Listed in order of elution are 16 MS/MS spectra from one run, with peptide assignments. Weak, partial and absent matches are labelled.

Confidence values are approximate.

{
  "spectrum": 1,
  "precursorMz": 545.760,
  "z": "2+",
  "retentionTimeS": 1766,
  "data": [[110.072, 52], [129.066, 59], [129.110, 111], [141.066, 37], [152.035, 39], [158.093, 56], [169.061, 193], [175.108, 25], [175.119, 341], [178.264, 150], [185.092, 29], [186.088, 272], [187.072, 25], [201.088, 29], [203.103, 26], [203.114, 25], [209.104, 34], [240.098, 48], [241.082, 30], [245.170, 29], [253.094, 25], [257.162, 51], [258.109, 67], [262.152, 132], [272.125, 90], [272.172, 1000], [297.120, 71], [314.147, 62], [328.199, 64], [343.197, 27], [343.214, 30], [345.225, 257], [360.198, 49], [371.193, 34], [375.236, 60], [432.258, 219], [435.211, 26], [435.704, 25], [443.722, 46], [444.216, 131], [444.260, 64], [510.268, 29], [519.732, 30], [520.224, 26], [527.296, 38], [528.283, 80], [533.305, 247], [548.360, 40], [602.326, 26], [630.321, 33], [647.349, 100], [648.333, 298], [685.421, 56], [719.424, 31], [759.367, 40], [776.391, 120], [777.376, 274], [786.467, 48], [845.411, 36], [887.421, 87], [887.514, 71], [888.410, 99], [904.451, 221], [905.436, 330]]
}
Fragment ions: 158.093 is a2, 169.061 is b2-NH3, 175.119 is y1, 186.088 is b2, 240.098 is internal QE-H2O, 258.109 is internal QE, 262.152 is y2, 297.120 is b3-NH3, 314.147 is b3, 375.236 is y3, 432.258 is y4, 444.216 is y8-H2O++, 533.305 is y5, 630.321 is y6-H2O, 648.333 is y6, 759.367 is y7-H2O, 777.376 is y7, 887.421 is y8-H2O, 888.410 is y8-NH3, 905.436 is y8
Proposed peptide: GQQEN(+0.98)TGLSR
Estimated probability: 0.98
Formula: C42H71N15O19 | Intensity explained: 47% | Precursor neutral mass: 1089.505 Da

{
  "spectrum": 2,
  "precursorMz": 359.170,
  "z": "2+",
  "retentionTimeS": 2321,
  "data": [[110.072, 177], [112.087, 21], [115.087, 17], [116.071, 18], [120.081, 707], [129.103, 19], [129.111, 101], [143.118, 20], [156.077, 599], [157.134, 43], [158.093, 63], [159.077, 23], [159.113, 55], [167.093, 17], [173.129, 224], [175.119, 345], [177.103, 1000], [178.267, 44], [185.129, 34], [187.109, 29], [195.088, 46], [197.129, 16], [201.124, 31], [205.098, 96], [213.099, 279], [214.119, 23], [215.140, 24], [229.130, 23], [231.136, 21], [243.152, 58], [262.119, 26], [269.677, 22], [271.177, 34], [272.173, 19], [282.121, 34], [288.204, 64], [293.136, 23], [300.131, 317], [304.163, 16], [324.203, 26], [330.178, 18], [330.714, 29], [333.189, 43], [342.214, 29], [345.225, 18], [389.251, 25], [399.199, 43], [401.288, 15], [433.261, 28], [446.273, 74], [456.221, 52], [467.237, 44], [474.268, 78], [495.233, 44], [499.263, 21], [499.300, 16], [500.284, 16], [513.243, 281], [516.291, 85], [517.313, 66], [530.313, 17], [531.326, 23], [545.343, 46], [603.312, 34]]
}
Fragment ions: 110.072 is imm(H), 120.081 is imm(F), 156.077 is y1, 159.113 is internal VS-CO, 177.103 is a2, 187.109 is internal VS, 195.088 is y2-H2O, 205.098 is b2, 213.099 is y2, 214.119 is internal GGV, 262.119 is b3, 282.121 is y3-H2O, 300.131 is y3, 399.199 is y4, 456.221 is y5, 495.233 is y6-H2O, 513.243 is y6
Proposed peptide: GFGGVSGH
Estimated probability: 0.99
Formula: C31H44N10O10 | Intensity explained: 65% | Precursor neutral mass: 716.325 Da | Peptide ends: one end was not made by the enzyme

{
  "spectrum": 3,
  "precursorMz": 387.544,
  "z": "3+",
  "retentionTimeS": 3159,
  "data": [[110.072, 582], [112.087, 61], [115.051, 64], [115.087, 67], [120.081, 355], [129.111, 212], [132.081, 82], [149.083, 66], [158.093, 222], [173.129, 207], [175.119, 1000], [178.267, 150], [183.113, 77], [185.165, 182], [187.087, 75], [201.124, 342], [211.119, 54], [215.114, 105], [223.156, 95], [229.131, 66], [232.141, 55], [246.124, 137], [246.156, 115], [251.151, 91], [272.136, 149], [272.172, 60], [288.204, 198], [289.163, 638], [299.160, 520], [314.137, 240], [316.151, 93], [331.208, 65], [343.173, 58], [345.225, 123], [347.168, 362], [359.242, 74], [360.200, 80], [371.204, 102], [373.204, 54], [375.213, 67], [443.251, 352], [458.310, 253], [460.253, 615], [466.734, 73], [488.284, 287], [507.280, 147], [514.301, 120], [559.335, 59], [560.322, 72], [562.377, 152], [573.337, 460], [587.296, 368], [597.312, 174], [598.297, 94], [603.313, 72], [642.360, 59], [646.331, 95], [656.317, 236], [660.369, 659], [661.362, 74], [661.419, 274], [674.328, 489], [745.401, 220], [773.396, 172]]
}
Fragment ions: 112.087 is imm(R-NH3), 120.081 is imm(F), 158.093 is y1-NH3, 175.119 is y1, 215.114 is y2-NH3, 232.141 is y2, 272.136 is y3-NH3, 289.163 is y3, 371.204 is y4-NH3, 375.213 is b3, 507.280 is y10++, 587.296 is b5, 646.331 is a6, 656.317 is b6-H2O, 674.328 is b6, 745.401 is a7, 773.396 is b7
Proposed peptide: FARPDSVVGGR
Estimated probability: 0.99
Formula: C50H81N17O15 | Intensity explained: 35% | Precursor neutral mass: 1159.610 Da | Peptide ends: one end was not made by the enzyme

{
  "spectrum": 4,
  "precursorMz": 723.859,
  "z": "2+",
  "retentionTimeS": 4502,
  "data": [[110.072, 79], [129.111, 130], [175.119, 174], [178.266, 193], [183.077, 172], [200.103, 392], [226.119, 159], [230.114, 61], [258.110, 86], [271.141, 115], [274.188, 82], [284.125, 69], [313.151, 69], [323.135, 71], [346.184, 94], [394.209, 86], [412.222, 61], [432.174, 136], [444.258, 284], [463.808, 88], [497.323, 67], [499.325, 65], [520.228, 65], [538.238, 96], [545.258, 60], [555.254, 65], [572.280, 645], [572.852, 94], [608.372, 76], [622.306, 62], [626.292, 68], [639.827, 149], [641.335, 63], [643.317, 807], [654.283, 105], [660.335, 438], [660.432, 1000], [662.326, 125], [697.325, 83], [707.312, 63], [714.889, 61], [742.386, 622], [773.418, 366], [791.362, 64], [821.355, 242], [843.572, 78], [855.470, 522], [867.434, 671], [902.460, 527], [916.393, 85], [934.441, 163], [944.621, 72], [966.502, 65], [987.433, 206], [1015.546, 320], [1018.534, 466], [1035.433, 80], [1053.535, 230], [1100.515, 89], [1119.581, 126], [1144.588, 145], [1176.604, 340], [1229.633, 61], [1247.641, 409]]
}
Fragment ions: 175.119 is y1, 432.174 is b4, 444.258 is y4, 545.258 is b5, 660.335 is y6, 773.418 is y7, 902.460 is y8, 1015.546 is y9, 1100.515 is b10, 1144.588 is y10
Proposed peptide: SSQQ(+0.98)LEISEPTAR
Estimated probability: 0.95
Formula: C59H99N17O25 | Intensity explained: 20% | Precursor neutral mass: 1445.703 Da

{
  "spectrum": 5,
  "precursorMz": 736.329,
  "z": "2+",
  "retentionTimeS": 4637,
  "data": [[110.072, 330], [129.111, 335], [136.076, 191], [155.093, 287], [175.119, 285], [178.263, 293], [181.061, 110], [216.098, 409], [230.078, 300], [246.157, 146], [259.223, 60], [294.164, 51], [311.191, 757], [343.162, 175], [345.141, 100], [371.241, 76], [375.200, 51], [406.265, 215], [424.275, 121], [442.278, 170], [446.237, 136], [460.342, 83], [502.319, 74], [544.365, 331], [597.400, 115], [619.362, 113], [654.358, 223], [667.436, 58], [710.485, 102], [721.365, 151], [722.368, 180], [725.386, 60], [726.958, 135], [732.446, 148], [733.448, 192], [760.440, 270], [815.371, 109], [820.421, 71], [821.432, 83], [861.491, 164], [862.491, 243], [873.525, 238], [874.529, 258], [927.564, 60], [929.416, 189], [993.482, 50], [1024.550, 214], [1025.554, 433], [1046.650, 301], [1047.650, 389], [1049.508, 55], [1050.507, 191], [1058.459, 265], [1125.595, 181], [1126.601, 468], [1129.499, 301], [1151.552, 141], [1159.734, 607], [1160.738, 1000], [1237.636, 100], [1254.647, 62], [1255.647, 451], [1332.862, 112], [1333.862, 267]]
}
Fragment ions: 175.119 is y1, 230.078 is b2, 343.162 is b3, 371.241 is y3, 442.278 is y4, 654.358 is y6, 929.416 is y8, 1058.459 is y9, 1129.499 is y10
Proposed peptide: DNLAEN(+0.98)C(+57.02)PDAPVR
Estimated probability: 0.90
Formula: C59H94N18O24S | Intensity explained: 14% | Precursor neutral mass: 1470.643 Da

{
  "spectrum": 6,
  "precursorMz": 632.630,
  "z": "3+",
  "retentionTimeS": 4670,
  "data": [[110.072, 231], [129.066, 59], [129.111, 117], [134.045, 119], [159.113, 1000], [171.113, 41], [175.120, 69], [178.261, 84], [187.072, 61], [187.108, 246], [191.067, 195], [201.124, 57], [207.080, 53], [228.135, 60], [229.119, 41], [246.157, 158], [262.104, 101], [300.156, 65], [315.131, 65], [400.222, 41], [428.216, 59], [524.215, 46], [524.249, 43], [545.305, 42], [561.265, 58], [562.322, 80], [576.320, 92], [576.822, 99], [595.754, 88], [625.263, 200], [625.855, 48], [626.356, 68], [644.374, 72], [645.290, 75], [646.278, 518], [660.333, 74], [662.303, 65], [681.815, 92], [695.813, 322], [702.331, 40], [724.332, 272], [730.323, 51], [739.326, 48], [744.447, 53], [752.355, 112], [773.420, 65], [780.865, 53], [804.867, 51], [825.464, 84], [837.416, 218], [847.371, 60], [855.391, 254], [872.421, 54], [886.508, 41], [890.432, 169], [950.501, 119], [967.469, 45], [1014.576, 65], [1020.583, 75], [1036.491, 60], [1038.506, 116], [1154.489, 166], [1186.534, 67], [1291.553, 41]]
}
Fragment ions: 110.072 is imm(H), 159.113 is a2, 187.108 is b2, 207.080 is y2, 662.303 is y12++, 730.323 is b14-H2O++, 739.326 is b14++, 804.867 is y15++, 855.391 is y16++, 1186.534 is y11
Proposed peptide: SVTGEVHHADSGYHVIGM
Estimated probability: 0.85
Formula: C81H122N24O27S | Intensity explained: 28% | Precursor neutral mass: 1894.868 Da | Peptide ends: one end was not made by the enzyme

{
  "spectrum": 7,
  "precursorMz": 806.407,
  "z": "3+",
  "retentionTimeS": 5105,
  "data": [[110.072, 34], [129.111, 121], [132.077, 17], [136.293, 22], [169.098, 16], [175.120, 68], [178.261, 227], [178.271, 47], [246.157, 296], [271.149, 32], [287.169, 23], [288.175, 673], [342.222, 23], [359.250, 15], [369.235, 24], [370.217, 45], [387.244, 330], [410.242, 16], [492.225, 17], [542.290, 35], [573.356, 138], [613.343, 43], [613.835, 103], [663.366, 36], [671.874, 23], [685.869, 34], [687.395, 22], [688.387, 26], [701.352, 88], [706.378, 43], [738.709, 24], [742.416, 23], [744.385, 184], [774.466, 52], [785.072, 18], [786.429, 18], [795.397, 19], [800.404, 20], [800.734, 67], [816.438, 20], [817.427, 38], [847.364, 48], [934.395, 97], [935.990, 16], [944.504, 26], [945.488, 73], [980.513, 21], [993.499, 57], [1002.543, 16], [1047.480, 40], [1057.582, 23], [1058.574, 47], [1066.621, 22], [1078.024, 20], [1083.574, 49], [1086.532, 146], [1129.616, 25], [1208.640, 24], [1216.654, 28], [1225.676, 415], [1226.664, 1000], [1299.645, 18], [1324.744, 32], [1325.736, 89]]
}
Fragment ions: 110.072 is imm(H), 175.120 is y1, 246.157 is y2, 492.225 is y4, 685.869 is b12++, 742.416 is b13++, 744.385 is y19+++, 800.404 is prec-H2O+++, 800.734 is prec-NH3+++, 847.364 is y7, 934.395 is y8, 980.513 is y17++, 1047.480 is y9, 1078.024 is b19-NH3++, 1086.532 is b19++, 1216.654 is b11-NH3
Proposed peptide: AN(+0.98)DRPRPVVLNHLSPEEMDAR
Estimated probability: 0.80
Precursor neutral mass: 2416.199 Da

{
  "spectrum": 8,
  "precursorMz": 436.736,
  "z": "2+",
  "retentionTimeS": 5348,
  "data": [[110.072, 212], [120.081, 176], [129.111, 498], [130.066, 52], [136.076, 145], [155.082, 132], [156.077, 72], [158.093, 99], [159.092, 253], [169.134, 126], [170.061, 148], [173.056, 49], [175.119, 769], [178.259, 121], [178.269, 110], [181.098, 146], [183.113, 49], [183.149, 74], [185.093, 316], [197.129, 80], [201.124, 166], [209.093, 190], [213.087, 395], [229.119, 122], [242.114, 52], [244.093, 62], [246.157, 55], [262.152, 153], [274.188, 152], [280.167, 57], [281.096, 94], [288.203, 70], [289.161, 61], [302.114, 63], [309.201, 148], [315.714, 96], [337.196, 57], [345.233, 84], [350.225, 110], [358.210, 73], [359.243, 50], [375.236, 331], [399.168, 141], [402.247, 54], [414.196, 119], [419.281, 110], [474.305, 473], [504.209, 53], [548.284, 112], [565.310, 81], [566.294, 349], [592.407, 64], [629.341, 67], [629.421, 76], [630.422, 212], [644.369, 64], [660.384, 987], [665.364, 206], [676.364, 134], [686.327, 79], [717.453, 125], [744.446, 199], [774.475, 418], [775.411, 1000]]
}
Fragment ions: 158.093 is y1-NH3, 159.092 is imm(W), 175.119 is y1, 183.113 is internal LS-H2O, 185.093 is a2, 201.124 is internal LS, 213.087 is b2, 262.152 is y2, 302.114 is internal DW, 358.210 is y3-NH3, 375.236 is y3, 399.168 is b3, 474.305 is y4, 660.384 is y5, 775.411 is y6
Proposed peptide: PDWVLSR
Estimated probability: 0.99
Formula: C40H61N11O11 | Intensity explained: 46% | Precursor neutral mass: 871.457 Da

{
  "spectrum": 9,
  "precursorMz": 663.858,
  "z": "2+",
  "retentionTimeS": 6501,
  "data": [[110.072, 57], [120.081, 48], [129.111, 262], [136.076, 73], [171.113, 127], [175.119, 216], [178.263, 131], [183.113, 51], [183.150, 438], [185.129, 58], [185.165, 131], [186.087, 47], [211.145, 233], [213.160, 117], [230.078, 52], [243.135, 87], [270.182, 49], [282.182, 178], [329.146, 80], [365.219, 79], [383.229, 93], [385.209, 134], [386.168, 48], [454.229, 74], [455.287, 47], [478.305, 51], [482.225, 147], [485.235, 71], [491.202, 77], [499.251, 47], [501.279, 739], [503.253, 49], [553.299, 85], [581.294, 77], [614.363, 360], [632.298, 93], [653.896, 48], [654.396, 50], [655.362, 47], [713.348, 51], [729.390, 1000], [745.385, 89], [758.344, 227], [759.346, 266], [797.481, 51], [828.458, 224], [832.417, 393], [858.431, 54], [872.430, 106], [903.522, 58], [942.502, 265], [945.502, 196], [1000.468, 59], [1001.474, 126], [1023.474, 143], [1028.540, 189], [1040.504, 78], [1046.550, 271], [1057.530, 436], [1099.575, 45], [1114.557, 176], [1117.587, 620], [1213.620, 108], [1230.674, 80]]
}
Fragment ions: 171.113 is b2, 175.119 is y1, 270.182 is b3, 282.182 is internal IPA, 329.146 is internal VDN, 385.209 is b4, 386.168 is internal GVDN, 482.225 is b5-NH3, 499.251 is b5, 501.279 is y5, 581.294 is b6-NH3, 614.363 is y6, 713.348 is b7, 729.390 is y7, 828.458 is y8, 942.502 is y9, 1040.504 is y10-NH3, 1057.530 is y10, 1213.620 is y12
Proposed peptide: IGVDNVDIPAASR
Estimated probability: 0.99
Formula: C56H95N17O20 | Intensity explained: 43% | Precursor neutral mass: 1325.701 Da | Peptide ends: one end was not made by the enzyme

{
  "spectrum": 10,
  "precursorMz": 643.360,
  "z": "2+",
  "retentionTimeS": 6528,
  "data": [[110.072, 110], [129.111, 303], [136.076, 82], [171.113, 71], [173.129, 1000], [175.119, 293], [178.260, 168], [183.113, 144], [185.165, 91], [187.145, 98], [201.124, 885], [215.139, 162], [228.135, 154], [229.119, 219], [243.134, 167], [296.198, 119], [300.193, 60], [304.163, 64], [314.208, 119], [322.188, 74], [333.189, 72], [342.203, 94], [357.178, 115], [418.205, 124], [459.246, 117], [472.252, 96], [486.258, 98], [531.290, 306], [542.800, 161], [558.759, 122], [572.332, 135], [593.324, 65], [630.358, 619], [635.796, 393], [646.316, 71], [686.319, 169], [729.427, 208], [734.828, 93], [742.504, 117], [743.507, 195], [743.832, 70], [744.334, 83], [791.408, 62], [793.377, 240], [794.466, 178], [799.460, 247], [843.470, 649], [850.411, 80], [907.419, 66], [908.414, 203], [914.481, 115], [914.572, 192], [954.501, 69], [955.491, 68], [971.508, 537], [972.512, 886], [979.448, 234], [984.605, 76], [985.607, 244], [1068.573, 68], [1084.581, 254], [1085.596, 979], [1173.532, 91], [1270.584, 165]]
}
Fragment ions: 173.129 is a2, 175.119 is y1, 183.113 is b2-H2O, 201.124 is b2, 215.139 is internal LE-CO, 228.135 is internal LN, 243.134 is internal LE, 296.198 is b3-H2O, 304.163 is y2, 314.208 is b3, 342.203 is internal VLE, 357.178 is internal LEN, 418.205 is y3, 531.290 is y4, 630.358 is y5, 729.427 is y6, 843.470 is y7, 954.501 is y8-H2O, 955.491 is y8-NH3, 972.512 is y8, 1068.573 is y9-NH3, 1085.596 is y9
Proposed peptide: TVLENVVLNER
Estimated probability: 0.99
Formula: C55H96N16O19 | Intensity explained: 54% | Precursor neutral mass: 1284.705 Da | Peptide ends: one end was not made by the enzyme

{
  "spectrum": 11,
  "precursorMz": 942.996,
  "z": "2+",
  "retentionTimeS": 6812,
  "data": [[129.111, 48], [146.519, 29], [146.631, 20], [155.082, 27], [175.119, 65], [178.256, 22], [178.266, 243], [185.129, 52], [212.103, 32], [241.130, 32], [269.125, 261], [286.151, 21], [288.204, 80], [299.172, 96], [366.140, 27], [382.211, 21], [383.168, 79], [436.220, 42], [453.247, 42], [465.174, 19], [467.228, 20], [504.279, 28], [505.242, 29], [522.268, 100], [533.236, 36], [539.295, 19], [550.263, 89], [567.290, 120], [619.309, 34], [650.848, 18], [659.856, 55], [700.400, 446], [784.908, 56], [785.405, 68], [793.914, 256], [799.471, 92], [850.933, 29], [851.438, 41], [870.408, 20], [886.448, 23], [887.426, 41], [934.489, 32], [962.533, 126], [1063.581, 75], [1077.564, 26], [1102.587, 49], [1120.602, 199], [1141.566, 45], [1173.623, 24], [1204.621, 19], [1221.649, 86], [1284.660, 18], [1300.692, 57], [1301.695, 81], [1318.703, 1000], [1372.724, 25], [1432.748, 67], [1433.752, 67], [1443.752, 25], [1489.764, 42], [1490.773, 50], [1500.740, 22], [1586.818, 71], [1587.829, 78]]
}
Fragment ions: 155.082 is internal PG, 175.119 is y1, 185.129 is b2, 212.103 is internal NP, 269.125 is internal NPG, 288.204 is y2, 299.172 is b3, 383.168 is internal NPGN, 436.220 is b5-NH3, 453.247 is b5, 467.228 is internal PGNPT, 504.279 is y4, 539.295 is a6, 550.263 is b6-NH3, 567.290 is b6, 619.309 is internal PTGTYV, 650.848 is y12-H2O++, 659.856 is y12++, 700.400 is y6, 784.908 is y15-H2O++, 785.405 is y15-NH3++, 793.914 is y15++, 799.471 is y7, 850.933 is y16++, 851.438 is y16++ iso1, 886.448 is y17++, 934.489 is prec-NH3++, 962.533 is y8, 1063.581 is y9, 1102.587 is y10-H2O, 1120.602 is y10, 1204.621 is y11-NH3, 1221.649 is y11, 1300.692 is y12-H2O, 1301.695 is y12-H2O iso1, 1318.703 is y12, 1432.748 is y13, 1433.752 is y13 iso1, 1489.764 is y14, 1490.773 is y14 iso1, 1586.818 is y15, 1587.829 is y15 iso1
Proposed peptide: IANPGNPTGTYVPVSEIR
Estimated probability: 0.99
Formula: C83H133N23O27 | Intensity explained: 83% | Precursor neutral mass: 1883.977 Da | Peptide ends: one end was not made by the enzyme

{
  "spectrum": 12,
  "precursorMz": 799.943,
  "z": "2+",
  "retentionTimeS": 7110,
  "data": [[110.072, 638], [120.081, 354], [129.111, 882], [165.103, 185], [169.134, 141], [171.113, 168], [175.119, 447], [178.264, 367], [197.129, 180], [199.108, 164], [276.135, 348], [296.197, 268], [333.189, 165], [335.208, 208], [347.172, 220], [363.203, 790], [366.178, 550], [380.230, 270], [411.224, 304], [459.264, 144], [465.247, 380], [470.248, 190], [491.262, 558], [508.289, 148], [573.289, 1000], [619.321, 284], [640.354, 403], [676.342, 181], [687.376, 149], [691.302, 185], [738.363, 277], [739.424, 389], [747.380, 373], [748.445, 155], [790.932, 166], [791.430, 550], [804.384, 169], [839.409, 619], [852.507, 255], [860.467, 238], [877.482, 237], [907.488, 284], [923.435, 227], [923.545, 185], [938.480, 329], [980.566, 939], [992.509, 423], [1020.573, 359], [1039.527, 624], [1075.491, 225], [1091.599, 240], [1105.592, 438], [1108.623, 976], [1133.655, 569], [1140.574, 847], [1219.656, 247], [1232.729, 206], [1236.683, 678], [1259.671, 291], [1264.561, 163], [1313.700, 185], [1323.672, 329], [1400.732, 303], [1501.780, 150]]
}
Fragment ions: 110.072 is imm(H), 175.119 is y1, 333.189 is y3, 366.178 is b3, 465.247 is b4, 687.376 is y7-H2O, 790.932 is prec-NH3++, 791.430 is prec-NH3++ iso1, 907.488 is y9, 1020.573 is y10, 1133.655 is y11, 1232.729 is y12
Proposed peptide: DIHVILTTGTITSAR with an M+1 precursor
Estimated probability: 0.80
Precursor neutral mass: 1597.871 Da (M+1 peak)

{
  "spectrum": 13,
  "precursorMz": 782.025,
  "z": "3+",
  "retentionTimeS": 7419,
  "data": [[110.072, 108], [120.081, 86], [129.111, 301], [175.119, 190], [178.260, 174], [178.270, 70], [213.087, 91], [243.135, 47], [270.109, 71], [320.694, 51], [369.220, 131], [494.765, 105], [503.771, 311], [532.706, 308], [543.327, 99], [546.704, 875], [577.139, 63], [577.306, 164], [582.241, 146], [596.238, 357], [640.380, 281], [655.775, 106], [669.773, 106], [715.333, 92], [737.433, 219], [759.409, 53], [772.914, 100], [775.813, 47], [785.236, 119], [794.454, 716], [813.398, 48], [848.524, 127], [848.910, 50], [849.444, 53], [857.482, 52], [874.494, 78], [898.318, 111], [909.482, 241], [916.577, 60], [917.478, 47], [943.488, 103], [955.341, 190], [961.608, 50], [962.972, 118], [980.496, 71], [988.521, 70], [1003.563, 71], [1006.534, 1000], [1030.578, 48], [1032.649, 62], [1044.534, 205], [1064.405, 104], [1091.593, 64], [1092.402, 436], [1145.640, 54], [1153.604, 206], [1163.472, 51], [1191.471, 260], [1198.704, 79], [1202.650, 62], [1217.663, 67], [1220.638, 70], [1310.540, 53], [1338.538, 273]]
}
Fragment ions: 110.072 is imm(H), 120.081 is imm(F), 175.119 is y1, 213.087 is internal PD, 270.109 is internal PDG, 320.694 is y6++, 369.220 is y7++, 494.765 is y10-H2O++, 503.771 is y10++, 543.327 is y5, 546.704 is b10++, 577.139 is b5, 577.306 is y11++, 596.238 is b11++, 640.380 is y6, 669.773 is b12++, 737.433 is y7, 775.813 is b14++, 785.236 is b7, 794.454 is y8, 898.318 is b8, 909.482 is y9, 955.341 is b9, 988.521 is y10-H2O, 1006.534 is y10, 1064.405 is a10, 1092.402 is b10, 1153.604 is y11, 1163.472 is a11, 1191.471 is b11, 1310.540 is a12, 1338.538 is b12
Proposed peptide: C(+39.99)GTC(+57.02)DAHLGHVFPDGPPPTGLR
Estimated probability: 0.70
Precursor neutral mass: 2343.053 Da

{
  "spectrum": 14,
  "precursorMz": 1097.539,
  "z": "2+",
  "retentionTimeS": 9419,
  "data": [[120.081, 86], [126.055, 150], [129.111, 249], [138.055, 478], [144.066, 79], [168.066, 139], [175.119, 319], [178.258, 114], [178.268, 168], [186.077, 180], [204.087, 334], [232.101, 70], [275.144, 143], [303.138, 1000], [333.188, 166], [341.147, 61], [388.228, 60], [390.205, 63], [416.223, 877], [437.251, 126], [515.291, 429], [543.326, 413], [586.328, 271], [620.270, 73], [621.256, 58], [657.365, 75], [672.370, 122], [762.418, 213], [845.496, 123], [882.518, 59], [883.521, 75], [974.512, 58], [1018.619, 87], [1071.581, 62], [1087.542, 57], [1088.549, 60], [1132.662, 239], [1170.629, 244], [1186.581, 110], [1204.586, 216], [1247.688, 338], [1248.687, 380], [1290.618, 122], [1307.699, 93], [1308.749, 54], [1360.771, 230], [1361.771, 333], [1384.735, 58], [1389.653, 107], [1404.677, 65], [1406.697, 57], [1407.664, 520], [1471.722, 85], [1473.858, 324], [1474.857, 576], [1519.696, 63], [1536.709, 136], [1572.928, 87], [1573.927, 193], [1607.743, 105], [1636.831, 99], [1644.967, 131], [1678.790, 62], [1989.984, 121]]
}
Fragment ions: 120.081 is imm(F), 175.119 is y1, 1071.581 is y11, 1471.722 is y15-CH4SO
Proposed peptide: GGPSFIVAM(+15.99)MDATAASAPEVVR with an M+1 precursor
Estimated probability: 0.20
Could also be: LLDNKM(+15.99)TEMELARSWSPR with an M+1 precursor, probability 0.20; GGPSFIVAMM(+15.99)DATAASAPEVVR with an M+1 precursor, probability 0.15
Precursor neutral mass: 2193.063 Da (M+1 peak)

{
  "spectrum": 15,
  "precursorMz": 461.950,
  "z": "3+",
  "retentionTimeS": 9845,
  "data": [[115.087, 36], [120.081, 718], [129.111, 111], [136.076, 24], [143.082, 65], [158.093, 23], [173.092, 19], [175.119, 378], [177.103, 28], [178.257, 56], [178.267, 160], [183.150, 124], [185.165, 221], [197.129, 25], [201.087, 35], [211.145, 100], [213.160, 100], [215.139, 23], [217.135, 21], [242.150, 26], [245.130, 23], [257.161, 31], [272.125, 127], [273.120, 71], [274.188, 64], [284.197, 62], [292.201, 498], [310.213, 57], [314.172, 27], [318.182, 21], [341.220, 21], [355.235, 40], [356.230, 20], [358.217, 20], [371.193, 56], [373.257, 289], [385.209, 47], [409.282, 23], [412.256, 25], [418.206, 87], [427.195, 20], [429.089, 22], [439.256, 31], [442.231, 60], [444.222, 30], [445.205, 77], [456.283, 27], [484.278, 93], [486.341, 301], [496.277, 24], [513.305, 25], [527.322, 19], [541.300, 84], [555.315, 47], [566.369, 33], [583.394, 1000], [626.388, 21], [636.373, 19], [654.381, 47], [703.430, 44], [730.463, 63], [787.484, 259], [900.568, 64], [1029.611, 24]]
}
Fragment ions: 115.087 is internal AA-CO, 120.081 is imm(F), 143.082 is internal AA, 158.093 is y1-NH3, 173.092 is internal AE-CO, 175.119 is y1, 183.150 is internal PL-CO, 185.165 is a2, 201.087 is internal AE, 211.145 is internal PL, 213.160 is b2, 217.135 is internal FP-CO, 242.150 is internal VAA, 245.130 is internal FP, 257.161 is y2-NH3, 272.125 is internal AAE, 274.188 is y2, 284.197 is b3, 292.201 is y5++, 310.213 is internal PLV, 314.172 is internal AEI, 318.182 is internal IGF, 355.235 is b4, 356.230 is y3-NH3, 371.193 is internal VAAE, 373.257 is y3, 385.209 is internal AAEI, 409.282 is internal PLVV, 456.283 is a5, 484.278 is b5, 486.341 is y4, 566.369 is y5-NH3, 583.394 is y5, 626.388 is a7, 636.373 is b7-H2O, 654.381 is b7, 730.463 is y6, 787.484 is y7, 900.568 is y8, 1029.611 is y9
Proposed peptide: LVAAEIGFPLVVR
Estimated probability: 0.99
Formula: C66H110N16O16 | Intensity explained: 82% | Precursor neutral mass: 1382.828 Da

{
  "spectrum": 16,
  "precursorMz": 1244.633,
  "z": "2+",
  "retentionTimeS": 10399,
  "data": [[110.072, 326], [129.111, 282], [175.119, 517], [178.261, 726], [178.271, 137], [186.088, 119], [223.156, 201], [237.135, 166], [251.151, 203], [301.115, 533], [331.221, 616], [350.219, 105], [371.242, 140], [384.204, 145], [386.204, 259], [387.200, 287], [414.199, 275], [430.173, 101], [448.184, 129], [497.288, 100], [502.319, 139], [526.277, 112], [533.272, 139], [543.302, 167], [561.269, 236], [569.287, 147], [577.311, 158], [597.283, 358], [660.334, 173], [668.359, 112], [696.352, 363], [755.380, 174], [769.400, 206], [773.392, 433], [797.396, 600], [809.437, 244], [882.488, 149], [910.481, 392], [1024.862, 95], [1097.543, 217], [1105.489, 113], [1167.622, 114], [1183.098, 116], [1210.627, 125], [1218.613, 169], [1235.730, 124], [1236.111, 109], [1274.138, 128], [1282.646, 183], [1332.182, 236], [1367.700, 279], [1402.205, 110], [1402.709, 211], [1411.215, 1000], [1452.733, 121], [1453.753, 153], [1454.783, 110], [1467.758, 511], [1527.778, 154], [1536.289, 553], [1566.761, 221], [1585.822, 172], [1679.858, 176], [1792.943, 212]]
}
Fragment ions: 110.072 is imm(H), 175.119 is y1, 350.219 is internal HVI, 414.199 is internal TTNP, 569.287 is a6, 577.311 is y5, 597.283 is b6, 668.359 is a7, 696.352 is b7, 809.437 is b8, 1097.543 is y10, 1210.627 is y11, 1452.733 is y13, 1566.761 is y14, 1679.858 is y15, 1792.943 is y16
Proposed peptide: VAGTMHVIINNQIGFTTNPAFSR
Estimated probability: 0.90
Formula: C110H174N32O32S | Intensity explained: 24% | Precursor neutral mass: 2487.251 Da

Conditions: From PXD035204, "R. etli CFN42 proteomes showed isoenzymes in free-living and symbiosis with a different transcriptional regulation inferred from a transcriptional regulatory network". The origin of the sample is Rhizobium etli CFN 42. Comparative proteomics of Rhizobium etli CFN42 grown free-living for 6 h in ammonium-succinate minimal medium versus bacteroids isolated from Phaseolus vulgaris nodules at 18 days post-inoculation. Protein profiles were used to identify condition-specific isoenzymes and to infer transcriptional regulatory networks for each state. Enzymatic digestion was performed using trypsin. Instrument used: LTQ. Fragmentation used: HCD.